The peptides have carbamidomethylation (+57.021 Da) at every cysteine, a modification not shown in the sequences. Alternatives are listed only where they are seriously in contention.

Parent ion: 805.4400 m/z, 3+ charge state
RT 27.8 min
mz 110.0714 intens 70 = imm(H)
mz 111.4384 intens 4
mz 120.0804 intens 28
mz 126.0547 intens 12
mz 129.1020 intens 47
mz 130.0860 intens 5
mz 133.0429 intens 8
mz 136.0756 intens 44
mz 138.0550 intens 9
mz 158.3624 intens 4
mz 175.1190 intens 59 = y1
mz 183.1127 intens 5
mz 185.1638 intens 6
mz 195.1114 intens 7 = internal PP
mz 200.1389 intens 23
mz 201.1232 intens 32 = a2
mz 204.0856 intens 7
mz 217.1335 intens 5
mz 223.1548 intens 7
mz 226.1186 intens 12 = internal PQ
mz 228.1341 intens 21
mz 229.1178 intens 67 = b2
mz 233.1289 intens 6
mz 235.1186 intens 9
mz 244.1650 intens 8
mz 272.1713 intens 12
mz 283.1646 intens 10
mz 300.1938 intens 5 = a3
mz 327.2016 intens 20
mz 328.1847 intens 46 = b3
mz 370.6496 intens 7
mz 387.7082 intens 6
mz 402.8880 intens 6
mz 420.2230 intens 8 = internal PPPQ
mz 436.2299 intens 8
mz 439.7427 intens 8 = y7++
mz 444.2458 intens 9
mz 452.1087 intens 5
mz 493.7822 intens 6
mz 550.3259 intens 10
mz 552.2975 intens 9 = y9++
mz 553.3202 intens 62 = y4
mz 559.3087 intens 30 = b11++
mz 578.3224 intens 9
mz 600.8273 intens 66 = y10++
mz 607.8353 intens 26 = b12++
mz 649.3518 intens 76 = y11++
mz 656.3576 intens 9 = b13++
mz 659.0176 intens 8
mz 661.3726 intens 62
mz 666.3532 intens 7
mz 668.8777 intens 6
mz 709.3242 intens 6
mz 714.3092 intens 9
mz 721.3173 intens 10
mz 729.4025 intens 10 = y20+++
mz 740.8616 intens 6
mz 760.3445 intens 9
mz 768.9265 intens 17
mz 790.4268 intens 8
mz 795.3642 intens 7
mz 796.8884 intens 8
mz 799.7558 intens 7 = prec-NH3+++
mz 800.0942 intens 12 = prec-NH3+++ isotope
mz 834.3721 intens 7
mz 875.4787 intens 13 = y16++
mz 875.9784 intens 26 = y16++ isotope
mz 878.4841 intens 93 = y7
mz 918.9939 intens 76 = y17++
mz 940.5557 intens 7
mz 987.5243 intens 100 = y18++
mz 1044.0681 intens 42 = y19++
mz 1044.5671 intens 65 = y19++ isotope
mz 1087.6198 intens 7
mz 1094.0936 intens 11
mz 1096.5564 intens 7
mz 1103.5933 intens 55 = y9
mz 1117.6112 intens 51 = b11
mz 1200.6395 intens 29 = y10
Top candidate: N[Deamidated]LVLHSARPGAPPPQPLDLQHR
Probability: 0.99
Molecular formula: C107H172N34O30 | Calculated monoisotopic mass: 2413.2979 Da | Intensity explained: 67% | Bonds covered: 11 of 21 | From protein: Basement membrane-specific heparan sulfate proteoglycan core protein (HSPG2, P98160) | Precursor neutral mass: 2413.298 Da

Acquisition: The sample was obtained from Homo sapiens. The sample: material: urine; clinical group: healthy; extract: protein fraction (ultrafiltration retentate, digested); fraction: fraction 7-9; method: LC-MS/MS, Q Exactive. Spectra were acquired by HCD fragmentation.